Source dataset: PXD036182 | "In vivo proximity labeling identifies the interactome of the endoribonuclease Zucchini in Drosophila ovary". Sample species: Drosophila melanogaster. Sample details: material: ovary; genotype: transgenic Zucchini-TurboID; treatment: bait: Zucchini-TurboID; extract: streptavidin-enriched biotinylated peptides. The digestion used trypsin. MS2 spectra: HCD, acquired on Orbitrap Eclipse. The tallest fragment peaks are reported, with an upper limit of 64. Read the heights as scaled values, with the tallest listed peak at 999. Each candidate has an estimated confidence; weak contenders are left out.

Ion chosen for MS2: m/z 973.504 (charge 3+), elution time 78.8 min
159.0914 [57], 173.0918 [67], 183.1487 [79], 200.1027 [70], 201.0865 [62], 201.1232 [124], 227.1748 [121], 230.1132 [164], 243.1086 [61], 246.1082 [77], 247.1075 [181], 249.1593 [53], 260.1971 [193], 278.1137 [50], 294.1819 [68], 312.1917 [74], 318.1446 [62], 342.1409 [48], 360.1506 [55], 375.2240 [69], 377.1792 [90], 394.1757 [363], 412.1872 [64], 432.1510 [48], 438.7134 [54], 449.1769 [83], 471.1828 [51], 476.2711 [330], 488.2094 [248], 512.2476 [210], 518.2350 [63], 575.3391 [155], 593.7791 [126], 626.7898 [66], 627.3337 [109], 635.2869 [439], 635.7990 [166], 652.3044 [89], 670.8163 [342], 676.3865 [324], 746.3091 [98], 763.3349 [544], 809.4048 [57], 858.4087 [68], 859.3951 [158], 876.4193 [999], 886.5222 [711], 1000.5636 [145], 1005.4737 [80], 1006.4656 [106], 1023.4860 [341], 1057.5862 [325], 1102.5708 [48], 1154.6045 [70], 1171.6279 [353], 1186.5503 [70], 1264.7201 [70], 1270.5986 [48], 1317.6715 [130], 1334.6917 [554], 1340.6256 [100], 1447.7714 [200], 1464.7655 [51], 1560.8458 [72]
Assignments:
260.1971  y2
375.2240  y3
476.2711  y4
575.3391  y5
676.3865  y6
886.5222  y8
1000.5636  y9
1057.5862  y10
1171.6279  y11
1334.6917  y12
1447.7714  y13
246.1082  b2
360.1506  b3
488.2094  b4
763.3349  b6
876.4193  b7
1023.4860  b8
1186.5503  b9
1154.6045  y11-NH3
1317.6715  y12-NH3
342.1409  b3-H2O
471.1828  b4-NH3
746.3091  b6-NH3
858.4087  b7-H2O
859.3951  b7-NH3
1005.4737  b8-H2O
1006.4656  b8-NH3
1340.6256  b11-H2O
173.0918  int. TA
201.1232  int. TV
227.1748  int. LL
243.1086  int. NQ
278.1137  int. YN
294.1819  int. PIT-H2O
312.1917  int. PIT
394.1757  int. FYT-H2O
412.1872  int. FYT
449.1769  int. YNGN
518.2350  int. NQFQ
627.3337  int. PITVTD
ID: [Carbamidomethyl]-STNQFQIFYTALLYNGNPITVTDLK
Assignment confidence: 55%
Other contenders: none of these [45%]
Precursor neutral mass: 2917.490 Da